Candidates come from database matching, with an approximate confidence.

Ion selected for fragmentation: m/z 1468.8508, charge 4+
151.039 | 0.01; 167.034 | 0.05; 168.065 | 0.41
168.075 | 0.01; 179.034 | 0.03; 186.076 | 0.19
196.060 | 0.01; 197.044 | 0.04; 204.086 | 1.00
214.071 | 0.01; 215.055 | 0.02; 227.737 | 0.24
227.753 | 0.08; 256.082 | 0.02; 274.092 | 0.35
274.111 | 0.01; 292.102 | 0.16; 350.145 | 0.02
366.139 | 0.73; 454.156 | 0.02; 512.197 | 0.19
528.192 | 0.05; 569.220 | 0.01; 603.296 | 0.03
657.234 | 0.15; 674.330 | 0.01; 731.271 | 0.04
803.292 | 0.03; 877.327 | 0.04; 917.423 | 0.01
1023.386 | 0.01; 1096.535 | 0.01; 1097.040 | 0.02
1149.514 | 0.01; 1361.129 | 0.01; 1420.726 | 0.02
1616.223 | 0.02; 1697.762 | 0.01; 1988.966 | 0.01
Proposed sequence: AVISLLNETMNEAPEETK plus an N-glycan near 3883 Da; its composition is open - 90%
Annotated peaks:
603.30  y5
674.33  y6
917.42  y8
1149.51  y10
168.07  ox HexNAc-2H2O
186.08  ox HexNAc-H2O
204.09  ox HexNAc
274.09  ox NeuAc-H2O
292.10  ox NeuAc
366.14  ox HexHexNAc
512.20  ox HexHexNAcFuc
528.19  ox Hex2HexNAc
657.23  ox HexHexNAcNeuAc
1096.54  Y1²⁺
1988.97  Y0
1097.04  Y1²⁺ iso1

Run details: The enzyme used for digestion was trypsin. The method of fragmentation was HCD.